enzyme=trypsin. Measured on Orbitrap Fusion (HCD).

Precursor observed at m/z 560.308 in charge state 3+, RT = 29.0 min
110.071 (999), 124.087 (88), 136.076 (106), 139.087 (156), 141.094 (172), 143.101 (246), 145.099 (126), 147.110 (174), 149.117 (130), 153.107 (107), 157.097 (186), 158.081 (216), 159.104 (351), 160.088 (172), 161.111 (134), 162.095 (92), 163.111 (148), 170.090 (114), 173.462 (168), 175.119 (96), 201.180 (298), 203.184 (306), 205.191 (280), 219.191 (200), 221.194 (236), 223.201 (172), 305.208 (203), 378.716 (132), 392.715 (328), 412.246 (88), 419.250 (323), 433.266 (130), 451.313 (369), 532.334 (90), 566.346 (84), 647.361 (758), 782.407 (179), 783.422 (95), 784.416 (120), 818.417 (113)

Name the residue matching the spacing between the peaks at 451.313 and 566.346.
The gap is 115.033, which matches aspartate (D), residue mass 115.027.

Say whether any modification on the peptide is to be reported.
Yes: an iTRAQ 8-plex tag on the N-terminus and an iTRAQ 8-plex tag on K9.

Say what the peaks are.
{"451.31": "y(1)", "566.35": "y(2)", "782.41": "y(4)", "419.25": "b(1)", "532.33": "b(2)", "647.36": "b(3)", "784.42": "b(4)", "392.72": "b(4)^2+", "110.07": "Imm-H", "305.21": "cleaved tag"}

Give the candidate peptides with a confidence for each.
* [iTRAQ8plex]-NIDHLSEDK[iTRAQ8plex]	0.99

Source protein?
Troponin T, fast skeletal muscle (TNNT3, Q75NG9), residues 200 to 208.

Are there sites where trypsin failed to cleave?
None.

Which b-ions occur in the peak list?
b1, b2, b3 and b4.

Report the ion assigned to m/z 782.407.
The peak at m/z 782.407 is assigned to y(4), which represents the last 4 residues (SEDK), charge 1+.